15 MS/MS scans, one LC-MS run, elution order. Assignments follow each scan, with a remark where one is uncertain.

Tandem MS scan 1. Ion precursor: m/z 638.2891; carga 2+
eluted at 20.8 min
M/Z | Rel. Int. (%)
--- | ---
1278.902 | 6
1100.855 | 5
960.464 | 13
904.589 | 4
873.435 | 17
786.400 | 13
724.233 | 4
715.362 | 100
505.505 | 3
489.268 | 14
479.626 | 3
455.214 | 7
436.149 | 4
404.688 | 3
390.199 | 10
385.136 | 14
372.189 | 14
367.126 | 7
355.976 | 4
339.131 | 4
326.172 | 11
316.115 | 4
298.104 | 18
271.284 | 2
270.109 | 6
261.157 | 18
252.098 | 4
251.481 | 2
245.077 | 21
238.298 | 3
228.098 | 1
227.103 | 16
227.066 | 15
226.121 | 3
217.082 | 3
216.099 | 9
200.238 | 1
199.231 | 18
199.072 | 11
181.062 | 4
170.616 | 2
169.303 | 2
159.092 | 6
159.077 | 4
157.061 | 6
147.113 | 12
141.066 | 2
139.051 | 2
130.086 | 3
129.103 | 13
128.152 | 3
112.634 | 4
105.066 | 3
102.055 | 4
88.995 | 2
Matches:
1. EDASSAPEVENK, high
Precursor mass error: +0.8 ppm; Cleavages seen: 9 of 11; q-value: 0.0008; Measured neutral mass: 1274.564 Da; Order not fixed by the main ion series: E1-D2, P7-E8
Matched peaks:
- y1+, 147.113
- y2+, 261.157
- y3+, 390.199
- y4+, 489.268
- y6+, 715.362
- y7+, 786.400
- y8+, 873.435
- y9+, 960.464
- b2+, 245.077
- b3+, 316.115
- y1-H2O+, 129.103
- y1-NH3+, 130.086
- y3-H2O+, 372.189
- b2-H2O+, 227.066
- b3-H2O+, 298.104
- b4-H2O+, 385.136
- a1+, 102.055
- a2+, 217.082
- internal AS-H2O, 141.066
- internal AS, 159.077
- internal PE, 227.103
- internal PEV, 326.172
- internal PEVE, 455.214

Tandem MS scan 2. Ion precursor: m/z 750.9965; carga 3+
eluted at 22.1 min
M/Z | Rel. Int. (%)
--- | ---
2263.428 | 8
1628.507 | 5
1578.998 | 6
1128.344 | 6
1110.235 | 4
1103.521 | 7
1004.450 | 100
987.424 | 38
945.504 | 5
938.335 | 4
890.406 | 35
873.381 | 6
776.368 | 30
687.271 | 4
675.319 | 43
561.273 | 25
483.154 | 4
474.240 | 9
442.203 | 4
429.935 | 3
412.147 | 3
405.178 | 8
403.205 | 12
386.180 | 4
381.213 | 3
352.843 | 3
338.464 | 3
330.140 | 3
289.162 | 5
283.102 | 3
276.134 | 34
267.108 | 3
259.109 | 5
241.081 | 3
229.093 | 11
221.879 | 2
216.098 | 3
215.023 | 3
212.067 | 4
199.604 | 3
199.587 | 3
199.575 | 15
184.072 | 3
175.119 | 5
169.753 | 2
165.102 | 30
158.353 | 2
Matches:
1. FQEN[Deamidated]GQTNNNVNNTNSANNR, low
2. FQENGQTN[Deamidated]NNVNNTNSANNR, very low
3. FQENGQTNN[Deamidated]NVNNTNSANNR, very low
4. FQENGQTNNN[Deamidated]VNNTNSANNR, very low
Measured neutral mass: 2249.968 Da
Matched peaks (first sequence):
- y1+, 175.119
- y2+, 289.162
- y3+, 403.205
- y4+, 474.240
- y5+, 561.273
- y6+, 675.319
- y7+, 776.368
- y8+, 890.406
- y9+, 1004.450
- y10+, 1103.521
- b2+, 276.134
- b3+, 405.178
- y3-NH3+, 386.180
- y8-NH3+, 873.381
- y9-NH3+, 987.424
- b2-NH3+, 259.109
- b6-H2O+, 687.271
- internal TN, 216.098
- internal NN, 229.093
- internal TNN, 330.140
- internal NNNV, 442.203

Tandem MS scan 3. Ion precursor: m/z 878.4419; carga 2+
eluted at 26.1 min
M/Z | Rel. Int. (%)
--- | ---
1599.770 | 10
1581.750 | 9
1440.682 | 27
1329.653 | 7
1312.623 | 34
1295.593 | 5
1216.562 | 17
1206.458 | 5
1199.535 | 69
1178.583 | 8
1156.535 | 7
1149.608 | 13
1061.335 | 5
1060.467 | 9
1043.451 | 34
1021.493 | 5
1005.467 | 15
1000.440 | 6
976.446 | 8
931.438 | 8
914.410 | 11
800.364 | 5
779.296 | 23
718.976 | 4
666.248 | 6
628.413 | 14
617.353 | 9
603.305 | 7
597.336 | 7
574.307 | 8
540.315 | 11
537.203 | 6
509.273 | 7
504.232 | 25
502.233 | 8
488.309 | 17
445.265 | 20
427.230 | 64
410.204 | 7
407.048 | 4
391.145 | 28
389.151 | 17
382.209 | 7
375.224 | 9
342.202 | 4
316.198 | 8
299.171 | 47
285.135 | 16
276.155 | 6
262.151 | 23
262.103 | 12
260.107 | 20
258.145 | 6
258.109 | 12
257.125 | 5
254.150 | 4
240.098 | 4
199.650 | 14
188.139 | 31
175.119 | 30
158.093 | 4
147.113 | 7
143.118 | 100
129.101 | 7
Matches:
1. [Carbamidomethyl]-LQQIGVENNEENRR, medium
Measured neutral mass: 1754.869 Da
Matched peaks:
- y1+, 175.119
- y3+, 445.265
- y4+, 574.307
- y7+, 931.438
- y8+, 1060.467
- y10+, 1216.562
- y11+, 1329.653
- b2+, 299.171
- b3+, 427.230
- b4+, 540.315
- b5+, 597.336
- b13+, 1581.750
- y1-NH3+, 158.093
- y6-NH3+, 800.364
- y7-NH3+, 914.410
- y8-NH3+, 1043.451
- y10-NH3+, 1199.535
- y11-NH3+, 1312.623
- y12-NH3+, 1440.682
- b3-NH3+, 410.204
- a1+, 143.118
- internal QQ, 257.125

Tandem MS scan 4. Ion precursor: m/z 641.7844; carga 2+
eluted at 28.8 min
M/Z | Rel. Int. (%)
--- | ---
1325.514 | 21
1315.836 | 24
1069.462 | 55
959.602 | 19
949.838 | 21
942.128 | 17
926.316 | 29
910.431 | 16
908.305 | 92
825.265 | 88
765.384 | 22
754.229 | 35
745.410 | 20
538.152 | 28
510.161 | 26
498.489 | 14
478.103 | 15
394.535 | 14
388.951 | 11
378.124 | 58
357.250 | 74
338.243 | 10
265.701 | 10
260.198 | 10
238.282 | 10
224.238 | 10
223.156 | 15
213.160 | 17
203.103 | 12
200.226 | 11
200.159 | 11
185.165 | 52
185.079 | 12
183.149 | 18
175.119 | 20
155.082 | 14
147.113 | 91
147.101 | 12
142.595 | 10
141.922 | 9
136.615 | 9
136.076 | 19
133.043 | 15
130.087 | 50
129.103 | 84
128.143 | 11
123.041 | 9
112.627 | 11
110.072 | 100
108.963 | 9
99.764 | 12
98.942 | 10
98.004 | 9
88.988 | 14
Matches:
1. C[Pyro-carbamidomethyl]PHC[Carbamidomethyl]SEATPIK, medium
Measured neutral mass: 1281.554 Da
Matched peaks:
- y1+, 147.113
- y2+, 260.198
- y3+, 357.250
- y7+, 745.410
- b3+, 378.124
- b4+, 538.152
- b6+, 754.229
- b7+, 825.265
- b8+, 926.316
- y1-H2O+, 129.103
- y1-NH3+, 130.087
- b8-H2O+, 908.305
- a4+, 510.161
- H immonium, 110.072
- C(cam) immonium, 133.043

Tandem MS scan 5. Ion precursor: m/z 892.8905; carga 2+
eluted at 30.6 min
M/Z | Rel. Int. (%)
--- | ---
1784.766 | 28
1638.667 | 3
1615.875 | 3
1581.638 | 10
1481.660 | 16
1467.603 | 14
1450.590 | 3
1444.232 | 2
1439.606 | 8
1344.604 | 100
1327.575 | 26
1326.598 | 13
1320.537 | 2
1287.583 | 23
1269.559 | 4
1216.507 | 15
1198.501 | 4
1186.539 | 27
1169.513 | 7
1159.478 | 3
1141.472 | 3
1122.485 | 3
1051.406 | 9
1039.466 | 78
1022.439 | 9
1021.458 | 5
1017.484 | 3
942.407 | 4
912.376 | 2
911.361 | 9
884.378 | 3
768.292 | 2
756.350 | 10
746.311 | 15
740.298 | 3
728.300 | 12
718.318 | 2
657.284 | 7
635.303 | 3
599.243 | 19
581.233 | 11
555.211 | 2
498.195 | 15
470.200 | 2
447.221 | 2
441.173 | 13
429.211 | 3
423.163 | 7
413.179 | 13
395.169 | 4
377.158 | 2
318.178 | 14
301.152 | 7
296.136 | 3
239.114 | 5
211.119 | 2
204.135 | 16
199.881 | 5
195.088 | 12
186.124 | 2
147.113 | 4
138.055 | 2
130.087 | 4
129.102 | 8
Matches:
1. DSTHGTFPGEVSTENGK plus a sodium ion in place of a proton (+21.982 Da), site not determined, fairly high
Measured neutral mass: 1783.766 Da
Matched peaks:
- y1+, 147.113
- y2+, 204.135
- y3+, 318.178
- y4+, 447.221
- y6+, 635.303
- y9+, 942.407
- y10+, 1039.466
- y11+, 1186.539
- y12+, 1287.583
- y13+, 1344.604
- y14+, 1481.660
- b4+, 441.173
- b5+, 498.195
- b6+, 599.243
- b7+, 746.311
- b10+, 1051.406
- b14+, 1467.603
- b15+, 1581.638
- b16+, 1638.667
- y1-H2O+, 129.102
- y1-NH3+, 130.087
- y2-H2O+, 186.124
- y3-NH3+, 301.152
- y4-H2O+, 429.211
- y10-H2O+, 1021.458
- y10-NH3+, 1022.439
- y11-NH3+, 1169.513
- y13-H2O+, 1326.598
- y13-NH3+, 1327.575
- b4-H2O+, 423.163
- b6-H2O+, 581.233
- b7-H2O+, 728.300
- b8-H2O++, 413.179
- b13-H2O+, 1320.537
- a5+, 470.200
- a7+, 718.318
- a14+, 1439.606
- p-NH3++, 884.378
- p+, 1784.766
- internal HG, 195.088
- internal TH-CO, 211.119
- internal TH, 239.114
- internal THG, 296.136

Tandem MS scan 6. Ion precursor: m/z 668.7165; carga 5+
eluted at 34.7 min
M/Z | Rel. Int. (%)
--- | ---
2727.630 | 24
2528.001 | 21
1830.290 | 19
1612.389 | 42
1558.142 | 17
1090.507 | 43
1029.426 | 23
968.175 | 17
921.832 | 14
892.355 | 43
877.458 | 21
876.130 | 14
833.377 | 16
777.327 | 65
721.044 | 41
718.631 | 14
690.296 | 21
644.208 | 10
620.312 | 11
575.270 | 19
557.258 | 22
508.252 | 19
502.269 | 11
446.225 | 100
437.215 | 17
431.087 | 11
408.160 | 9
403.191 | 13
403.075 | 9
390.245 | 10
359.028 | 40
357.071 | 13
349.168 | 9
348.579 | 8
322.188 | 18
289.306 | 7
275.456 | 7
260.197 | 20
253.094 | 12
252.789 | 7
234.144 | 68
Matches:
1. AIHDAPEKEIKPEQDGKLEN[Deamidated]GFDSDEPDSK, fairly high
Precursor mass error: +1.0 ppm; Cleavages seen: 9 of 29; Measured neutral mass: 3338.546 Da; Order not fixed by the main ion series: A1-H3, P6-F22, P27-D28, S29-K30
Matched peaks:
- y2+, 234.144
- y4+, 446.225
- y5+, 575.270
- y6+, 690.296
- y7+, 777.327
- y8+, 892.355
- b3+, 322.188
- b4+, 437.215
- b5+, 508.252
- y5-H2O+, 557.258
- internal HD, 253.094

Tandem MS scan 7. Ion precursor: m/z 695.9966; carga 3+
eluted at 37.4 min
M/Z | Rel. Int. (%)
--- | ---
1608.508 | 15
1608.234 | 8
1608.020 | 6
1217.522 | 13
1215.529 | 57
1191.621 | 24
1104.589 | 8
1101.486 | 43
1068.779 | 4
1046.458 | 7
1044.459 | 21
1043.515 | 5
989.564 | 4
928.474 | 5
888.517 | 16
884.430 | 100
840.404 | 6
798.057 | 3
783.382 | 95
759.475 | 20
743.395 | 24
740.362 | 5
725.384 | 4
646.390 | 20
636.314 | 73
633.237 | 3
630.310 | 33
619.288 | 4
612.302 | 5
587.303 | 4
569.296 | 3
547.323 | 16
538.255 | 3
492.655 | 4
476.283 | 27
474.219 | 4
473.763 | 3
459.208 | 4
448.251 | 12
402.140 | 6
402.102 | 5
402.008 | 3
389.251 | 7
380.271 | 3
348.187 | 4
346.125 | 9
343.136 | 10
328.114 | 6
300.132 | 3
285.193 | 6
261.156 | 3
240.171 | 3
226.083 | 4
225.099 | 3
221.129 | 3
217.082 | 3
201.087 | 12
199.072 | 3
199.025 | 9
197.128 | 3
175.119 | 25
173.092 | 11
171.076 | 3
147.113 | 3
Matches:
1. [Carbamidomethyl]-VKDTEIQNGC[Carbamidomethyl]TFC[Carbamidomethyl]STIR, medium
Measured neutral mass: 2084.968 Da
Matched peaks:
- y1+, 175.119
- y3+, 389.251
- y4+, 476.283
- y5+, 636.314
- y6+, 783.382
- y7+, 884.430
- y8+, 1044.459
- y9+, 1101.486
- y10+, 1215.529
- b2+, 285.193
- b5+, 630.310
- b6+, 743.395
- y5-NH3+, 619.288
- b5-H2O+, 612.302
- b6-H2O+, 725.384
- internal DT-H2O, 199.072
- internal DT, 217.082
- internal QNG, 300.132
- internal DTE-H2O, 328.114
- internal DTE, 346.125
- internal DTEI, 459.208
- internal KDTE, 474.219

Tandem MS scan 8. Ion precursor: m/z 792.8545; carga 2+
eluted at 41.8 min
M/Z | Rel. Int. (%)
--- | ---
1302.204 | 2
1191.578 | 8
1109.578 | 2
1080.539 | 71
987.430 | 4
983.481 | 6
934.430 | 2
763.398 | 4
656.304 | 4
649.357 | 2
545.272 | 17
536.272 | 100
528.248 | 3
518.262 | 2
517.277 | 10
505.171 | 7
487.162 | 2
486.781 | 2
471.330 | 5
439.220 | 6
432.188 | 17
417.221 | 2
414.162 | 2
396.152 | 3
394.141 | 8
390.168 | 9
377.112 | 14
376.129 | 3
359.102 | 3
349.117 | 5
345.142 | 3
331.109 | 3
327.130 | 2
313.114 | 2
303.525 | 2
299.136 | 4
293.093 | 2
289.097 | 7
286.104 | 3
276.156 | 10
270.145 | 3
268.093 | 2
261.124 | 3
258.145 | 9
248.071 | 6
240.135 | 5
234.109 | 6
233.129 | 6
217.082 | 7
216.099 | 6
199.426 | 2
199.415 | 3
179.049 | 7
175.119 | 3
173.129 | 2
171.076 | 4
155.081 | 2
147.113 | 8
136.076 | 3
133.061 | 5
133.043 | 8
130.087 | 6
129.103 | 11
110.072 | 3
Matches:
1. TN[Deamidated]C[Carbamidomethyl]QPGYNIPYEK, high
Precursor mass error: +1.2 ppm; Cleavages seen: 10 of 12; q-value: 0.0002; Measured neutral mass: 1583.694 Da; Order not fixed by the main ion series: T1-N2, G6-Y7
Matched peaks:
- y1+, 147.113
- y2+, 276.156
- y3+, 439.220
- y4+, 536.272
- y5+, 649.357
- y6+, 763.398
- y8+, 983.481
- y9+, 1080.539
- b2+, 217.082
- b3+, 377.112
- b4+, 505.171
- y1-H2O+, 129.103
- y1-NH3+, 130.087
- y2-H2O+, 258.145
- y4-H2O+, 518.262
- y10-NH3+, 1191.578
- b3-H2O+, 359.102
- b4-H2O+, 487.162
- a3+, 349.117
- internal PG, 155.081
- internal PY-CO, 233.129
- internal PY, 261.124
- internal C[Carbamidomethyl]Q, 289.097
- internal PYE, 390.168
- internal PGYN, 432.188
- internal PGYNI, 545.272
- C(cam) immonium, 133.043
- Y immonium, 136.076

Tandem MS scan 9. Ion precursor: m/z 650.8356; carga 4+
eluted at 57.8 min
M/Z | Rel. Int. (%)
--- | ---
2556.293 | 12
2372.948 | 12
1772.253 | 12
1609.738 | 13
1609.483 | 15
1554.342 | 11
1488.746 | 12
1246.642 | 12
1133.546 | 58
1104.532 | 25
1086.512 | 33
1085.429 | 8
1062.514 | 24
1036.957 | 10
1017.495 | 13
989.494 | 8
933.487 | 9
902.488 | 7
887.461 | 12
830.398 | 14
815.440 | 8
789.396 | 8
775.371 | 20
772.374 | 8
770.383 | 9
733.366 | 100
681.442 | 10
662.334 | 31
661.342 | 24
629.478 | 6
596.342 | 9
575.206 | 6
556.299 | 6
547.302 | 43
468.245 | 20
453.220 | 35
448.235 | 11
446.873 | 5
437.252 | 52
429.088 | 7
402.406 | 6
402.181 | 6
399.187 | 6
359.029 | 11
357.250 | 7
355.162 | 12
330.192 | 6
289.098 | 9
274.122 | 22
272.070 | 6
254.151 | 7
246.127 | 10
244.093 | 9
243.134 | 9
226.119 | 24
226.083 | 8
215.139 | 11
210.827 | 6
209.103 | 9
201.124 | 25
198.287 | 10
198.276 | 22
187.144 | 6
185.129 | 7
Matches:
1. IC[Carbamidomethyl]QNEIKPQELIAC[Carbamidomethyl]LQSHPIHA at M+1, fairly high
Cleavages seen: 10 of 21; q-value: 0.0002; Measured neutral mass: 2599.313 Da (M+1 peak); Order not fixed by the main ion series: I1-C2, N4-Q9, E10-L11, S17-H18, P19-A22
Matched peaks:
- y4+, 437.252
- y6+, 661.342
- y7+, 789.396
- y8+, 902.488
- y9+, 1062.514
- y10+, 1133.546
- y11+, 1246.642
- y13+, 1488.746
- b2+, 274.122
- b3+, 402.181
- y2-H2O+, 209.103
- y7-NH3+, 772.374
- a2+, 246.127
- internal PQE, 355.162
- internal PQEL, 468.245

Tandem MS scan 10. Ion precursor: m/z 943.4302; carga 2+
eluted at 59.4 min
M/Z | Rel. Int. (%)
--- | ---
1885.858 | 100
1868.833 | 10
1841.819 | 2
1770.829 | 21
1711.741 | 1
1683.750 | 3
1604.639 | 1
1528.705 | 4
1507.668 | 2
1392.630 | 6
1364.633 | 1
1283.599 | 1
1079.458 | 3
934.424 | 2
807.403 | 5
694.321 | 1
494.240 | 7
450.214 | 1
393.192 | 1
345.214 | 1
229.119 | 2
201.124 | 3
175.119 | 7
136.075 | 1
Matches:
1. DLENANASLELAETSMR with a sodium ion in place of a proton (+21.982 Da); the site is not settled, low
Measured neutral mass: 1884.846 Da
Matched peaks:
- y1+, 175.119
- y3+, 393.192
- y4+, 494.240
- y6+, 694.321
- y7+, 807.403
- y16+, 1770.829
- b2+, 229.119
- b10+, 1079.458
- b13+, 1392.630
- b16+, 1711.741
- a2+, 201.124
- a13+, 1364.633
- a16+, 1683.750
- p-H2O++, 934.424
- p+, 1885.858

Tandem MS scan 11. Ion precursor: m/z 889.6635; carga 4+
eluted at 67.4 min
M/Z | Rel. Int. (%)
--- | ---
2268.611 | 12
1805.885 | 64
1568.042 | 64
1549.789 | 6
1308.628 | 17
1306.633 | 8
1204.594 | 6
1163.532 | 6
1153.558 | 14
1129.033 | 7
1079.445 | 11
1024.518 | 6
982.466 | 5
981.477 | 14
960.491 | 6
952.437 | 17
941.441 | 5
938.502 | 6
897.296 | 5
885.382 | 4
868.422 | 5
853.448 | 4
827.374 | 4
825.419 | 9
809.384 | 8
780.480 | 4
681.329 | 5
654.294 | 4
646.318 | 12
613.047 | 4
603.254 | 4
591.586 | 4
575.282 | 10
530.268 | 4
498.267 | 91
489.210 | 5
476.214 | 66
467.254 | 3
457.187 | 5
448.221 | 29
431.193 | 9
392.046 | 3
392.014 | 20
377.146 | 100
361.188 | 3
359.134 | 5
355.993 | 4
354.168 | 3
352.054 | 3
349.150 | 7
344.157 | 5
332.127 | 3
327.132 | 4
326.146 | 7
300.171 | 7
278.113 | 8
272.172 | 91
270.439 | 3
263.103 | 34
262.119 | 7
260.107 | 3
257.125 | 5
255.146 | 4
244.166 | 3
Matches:
1. DFNVVAYNQTMQQIAASNRPIDVNSNS[Phospho]PEPR, fairly high
Precursor mass error: -0.0 ppm; Cleavages seen: 10 of 30; Measured neutral mass: 3554.625 Da; Order not fixed by the main ion series: D1-F2, N8-I14, A15-D22, V23-S27, P28-E29, P30-R31
Matched peaks:
- y2+, 272.172
- y4+, 498.267
- y9+, 1079.445
- y17++, 952.437
- b2+, 263.103
- b3+, 377.146
- b4+, 476.214
- b5+, 575.282
- b6+, 646.318
- b7+, 809.384
- y2-NH3+, 255.146
- y6-H3PO4+, 681.329
- y9-H3PO4+, 981.477
- y12-H3PO4+, 1306.633
- y17-H3PO4+, 1805.885
- b3-H2O+, 359.134
- a3+, 349.150
- a4+, 448.221
- internal QQ, 257.125
- internal MQ, 260.107
- internal FN, 262.119
- internal YN, 278.113
- internal NQT-H2O, 326.146
- internal NQT, 344.157
- internal FNV, 361.188
- internal QTMQ, 489.210

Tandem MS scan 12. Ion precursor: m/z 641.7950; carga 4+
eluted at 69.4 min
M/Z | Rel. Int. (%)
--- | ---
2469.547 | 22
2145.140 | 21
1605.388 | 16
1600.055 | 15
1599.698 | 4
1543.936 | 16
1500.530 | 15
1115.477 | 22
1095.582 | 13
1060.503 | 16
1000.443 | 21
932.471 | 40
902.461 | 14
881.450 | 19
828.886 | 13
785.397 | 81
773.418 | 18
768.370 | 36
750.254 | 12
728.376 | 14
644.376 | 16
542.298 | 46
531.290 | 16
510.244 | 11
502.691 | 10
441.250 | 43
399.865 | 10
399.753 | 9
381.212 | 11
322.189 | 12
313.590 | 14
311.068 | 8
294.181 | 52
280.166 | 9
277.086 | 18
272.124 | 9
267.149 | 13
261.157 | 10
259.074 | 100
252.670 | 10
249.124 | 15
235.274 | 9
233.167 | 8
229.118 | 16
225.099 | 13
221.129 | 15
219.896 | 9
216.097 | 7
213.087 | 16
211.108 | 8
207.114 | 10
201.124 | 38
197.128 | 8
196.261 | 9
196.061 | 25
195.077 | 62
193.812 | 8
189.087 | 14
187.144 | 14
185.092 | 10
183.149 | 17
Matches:
1. EM[Oxidation]IN[Deamidated]GEYRHEIDQFGWTFFK, fairly high
Precursor mass error: +1.2 ppm; Cleavages seen: 7 of 19; Measured neutral mass: 2563.151 Da; Order not fixed by the main ion series: E1-M2, I3-Q13, F19-K20
Matched peaks:
- y2+, 294.181
- y3+, 441.250
- y3++, 221.129
- y4+, 542.298
- y5+, 728.376
- y6+, 785.397
- y7+, 932.471
- b2+, 277.086
- y6-NH3+, 768.370
- b2-CH4SO+, 213.087
- b2-H2O+, 259.074

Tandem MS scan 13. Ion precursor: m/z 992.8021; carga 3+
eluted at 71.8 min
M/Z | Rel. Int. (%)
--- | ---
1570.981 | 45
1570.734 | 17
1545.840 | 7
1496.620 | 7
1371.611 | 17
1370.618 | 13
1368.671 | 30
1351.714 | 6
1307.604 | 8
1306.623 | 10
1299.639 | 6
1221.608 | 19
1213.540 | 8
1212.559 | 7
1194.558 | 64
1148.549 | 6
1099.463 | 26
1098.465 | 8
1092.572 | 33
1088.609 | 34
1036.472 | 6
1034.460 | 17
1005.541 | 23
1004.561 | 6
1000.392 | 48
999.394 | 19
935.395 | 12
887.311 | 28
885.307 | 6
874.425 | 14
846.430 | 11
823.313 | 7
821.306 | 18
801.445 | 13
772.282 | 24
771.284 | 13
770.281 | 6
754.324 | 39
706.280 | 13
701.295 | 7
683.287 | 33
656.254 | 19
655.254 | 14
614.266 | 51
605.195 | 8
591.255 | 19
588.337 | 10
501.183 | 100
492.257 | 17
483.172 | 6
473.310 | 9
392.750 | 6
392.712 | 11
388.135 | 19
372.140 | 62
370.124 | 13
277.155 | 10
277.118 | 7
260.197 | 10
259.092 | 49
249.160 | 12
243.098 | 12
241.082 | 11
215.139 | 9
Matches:
1. YLTETQETGQNDDIFESGFNVN[Deamidated]NVLK, fairly high
Precursor mass error: +5.8 ppm; Cleavages seen: 9 of 25; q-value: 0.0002; Measured neutral mass: 2975.384 Da; Order not fixed by the main ion series: Y1-L2, T3-I14, G18-F19, N20-V21, N23-V24, L25-K26
Matched peaks:
- y2+, 260.197
- y4+, 473.310
- y5+, 588.337
- y7+, 801.445
- y9+, 1005.541
- y10+, 1092.572
- y11+, 1221.608
- y12+, 1368.671
- b2+, 277.155
- y7-NH3++, 392.712
- a2+, 249.160

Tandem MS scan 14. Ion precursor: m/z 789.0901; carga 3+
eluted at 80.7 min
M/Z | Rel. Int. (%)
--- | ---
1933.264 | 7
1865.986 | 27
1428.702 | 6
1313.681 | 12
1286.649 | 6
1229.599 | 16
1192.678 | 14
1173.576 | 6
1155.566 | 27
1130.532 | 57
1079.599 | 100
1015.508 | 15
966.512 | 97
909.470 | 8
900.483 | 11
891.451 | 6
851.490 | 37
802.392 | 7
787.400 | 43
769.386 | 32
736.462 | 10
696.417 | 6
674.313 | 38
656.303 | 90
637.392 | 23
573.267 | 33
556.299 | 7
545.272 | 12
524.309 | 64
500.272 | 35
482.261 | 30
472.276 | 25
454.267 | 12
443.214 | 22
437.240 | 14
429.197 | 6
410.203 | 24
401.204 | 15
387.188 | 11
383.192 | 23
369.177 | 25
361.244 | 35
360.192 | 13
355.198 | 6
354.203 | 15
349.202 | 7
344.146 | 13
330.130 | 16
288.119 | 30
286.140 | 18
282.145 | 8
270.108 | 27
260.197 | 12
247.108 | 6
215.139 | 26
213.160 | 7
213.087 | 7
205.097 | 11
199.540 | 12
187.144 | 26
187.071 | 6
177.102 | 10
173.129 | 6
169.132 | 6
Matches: no peptide assigned
Measured neutral mass: 2364.248 Da

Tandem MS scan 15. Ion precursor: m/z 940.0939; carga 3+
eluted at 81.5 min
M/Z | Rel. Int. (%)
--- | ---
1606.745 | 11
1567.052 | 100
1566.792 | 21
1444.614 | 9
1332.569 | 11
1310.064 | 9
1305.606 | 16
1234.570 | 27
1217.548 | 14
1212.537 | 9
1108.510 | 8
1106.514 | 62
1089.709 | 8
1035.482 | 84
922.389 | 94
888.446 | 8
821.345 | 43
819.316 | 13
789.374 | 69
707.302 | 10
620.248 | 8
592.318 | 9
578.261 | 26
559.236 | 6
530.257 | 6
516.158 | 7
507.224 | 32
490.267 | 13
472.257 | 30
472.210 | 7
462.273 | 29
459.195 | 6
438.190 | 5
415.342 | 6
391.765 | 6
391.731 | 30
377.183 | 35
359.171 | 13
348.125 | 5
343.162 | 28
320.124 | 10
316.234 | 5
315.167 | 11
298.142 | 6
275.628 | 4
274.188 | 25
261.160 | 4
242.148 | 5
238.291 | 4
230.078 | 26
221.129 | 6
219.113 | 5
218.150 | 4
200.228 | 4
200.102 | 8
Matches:
1. DGGLESMELQGTM[Oxidation]FAQAITNEAC[Carbamidomethyl]EAK at M+1, fairly high
Cleavages seen: 15 of 25; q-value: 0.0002; Measured neutral mass: 2817.260 Da (M+1 peak); Order not fixed by the main ion series: D1-G3, M7-E8, L9-F14, C23-E24, A25-K26
Matched peaks:
- y2+, 218.150
- y4+, 507.224
- y5+, 578.261
- y6+, 707.302
- y7+, 821.345
- y8+, 922.389
- y9+, 1035.482
- y10+, 1106.514
- y11+, 1234.570
- y12+, 1305.606
- b3+, 230.078
- b4+, 343.162
- b5+, 472.210
- b6+, 559.236
- b8+, 819.316
- y11-NH3+, 1217.548
- a4+, 315.167
- internal AQ, 200.102
- internal FA, 219.113
- internal LQ, 242.148
- internal ESM, 348.125

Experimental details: organism=Schistosoma mansoni. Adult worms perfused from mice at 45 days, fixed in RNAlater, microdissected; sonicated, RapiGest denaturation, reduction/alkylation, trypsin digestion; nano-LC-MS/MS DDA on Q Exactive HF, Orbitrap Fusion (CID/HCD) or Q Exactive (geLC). The digest was prepared with trypsin.